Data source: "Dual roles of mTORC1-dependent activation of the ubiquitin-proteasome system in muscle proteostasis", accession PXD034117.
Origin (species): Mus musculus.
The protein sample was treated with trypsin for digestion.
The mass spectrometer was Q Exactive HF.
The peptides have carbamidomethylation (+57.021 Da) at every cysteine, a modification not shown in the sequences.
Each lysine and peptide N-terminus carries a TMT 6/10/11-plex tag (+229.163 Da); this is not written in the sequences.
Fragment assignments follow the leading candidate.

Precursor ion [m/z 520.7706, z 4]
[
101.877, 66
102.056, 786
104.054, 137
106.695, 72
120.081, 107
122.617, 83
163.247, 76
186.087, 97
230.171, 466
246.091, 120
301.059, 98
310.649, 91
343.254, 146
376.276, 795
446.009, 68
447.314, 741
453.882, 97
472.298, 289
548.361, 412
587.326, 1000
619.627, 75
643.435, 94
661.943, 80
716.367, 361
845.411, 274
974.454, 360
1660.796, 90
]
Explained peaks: y(1) (376.276) | y(2) (447.314) | y(3) (548.361) | b(1) (343.254) | b(2) (472.298) | b(3) (587.326) | b(4) (716.367) | b(5) (845.411) | b(6) (974.454) | y(4)-H2O (643.435) | int(NA) (186.087) | int(MN) (246.091) | immonium E (102.056) | immonium M (104.054) | intact tag (230.171)
Candidate: LEDEEEMNAELTAK (firm, 99%)
Modifications: only the fixed ones | Elemental formula: C82[13C]8H148N18[15N]2O33S | Mass error: +4.1 ppm | Neutral mass: 2079.053 Da